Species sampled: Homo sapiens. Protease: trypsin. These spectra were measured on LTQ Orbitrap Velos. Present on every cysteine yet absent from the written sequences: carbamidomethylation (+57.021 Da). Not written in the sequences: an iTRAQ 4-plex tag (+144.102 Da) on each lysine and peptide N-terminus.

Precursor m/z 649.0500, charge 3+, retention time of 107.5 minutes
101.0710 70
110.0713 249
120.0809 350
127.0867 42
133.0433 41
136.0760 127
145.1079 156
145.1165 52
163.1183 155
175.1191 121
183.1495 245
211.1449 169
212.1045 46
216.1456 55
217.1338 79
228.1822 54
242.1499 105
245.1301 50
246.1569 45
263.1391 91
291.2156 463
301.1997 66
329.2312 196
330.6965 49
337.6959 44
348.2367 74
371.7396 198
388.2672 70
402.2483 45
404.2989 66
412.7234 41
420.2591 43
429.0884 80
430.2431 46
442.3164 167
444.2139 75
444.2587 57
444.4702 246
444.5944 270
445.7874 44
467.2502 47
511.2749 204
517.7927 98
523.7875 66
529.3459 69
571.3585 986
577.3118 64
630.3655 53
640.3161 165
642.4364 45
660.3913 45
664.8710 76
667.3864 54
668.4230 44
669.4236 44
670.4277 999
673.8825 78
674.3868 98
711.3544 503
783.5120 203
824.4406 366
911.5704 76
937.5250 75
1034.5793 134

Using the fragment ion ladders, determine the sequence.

At charge 3+, a precursor m/z of 649.0500 gives a neutral mass of 1944.128 Da.

y series from the C-terminal end, starting value H2O + H+ (19.018):
y1 175.1191: +156.1013 = R
y2 246.1569: +71.0378 = A
y4 511.2749: +265.1180 = possibly H + Q (order not shown)
y5 640.3161: +129.0412 = E
y6 711.3544: +71.0383 = A
y7 824.4406: +113.0862 = L/I
y8 937.5250: +113.0844 = L/I
y9 1034.5793: +97.0543 = P
Remaining mass between the last y ion and MH+: 910.56 = a gap, left open

b ions: N-terminus first, starting mass one proton (1.007):
b1 216.1456: +215.1383 = A with the terminal +144.10
b2 329.2312: +113.0856 = L/I
b3 442.3164: +113.0852 = L/I
b4 571.3585: +129.0421 = E
b5 670.4277: +99.0692 = V
b6 783.5120: +113.0843 = L/I
b7 911.5704: +128.0584 = Q

What the steps support is ALLEVLQPLLAE{265.1180}AR; they leave the rest open. Mass does not tell L from I, so L stands for either.

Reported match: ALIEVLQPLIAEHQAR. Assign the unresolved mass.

Gap 265.1180 -> HQ (265.117)
Whole peptide: calculated 1944.128 Da, measured 1944.128.

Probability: 0.99
Explained peaks:
y1: 175.1191
y2: 246.1569
y4: 511.2749
y5: 640.3161
y6: 711.3544
y7: 824.4406
y7²⁺: 412.7234
y8: 937.5250
y9: 1034.5793
y9²⁺: 517.7927
b1: 216.1456
b2: 329.2312
b3: 442.3164
b4: 571.3585
b5: 670.4277
b6: 783.5120
b7: 911.5704
a5: 642.4364
PL-CO internal: 183.1495
PL internal: 211.1449
LQ internal: 242.1499
Q immonium: 101.0710
H immonium: 110.0713
cleaved tag: 145.1079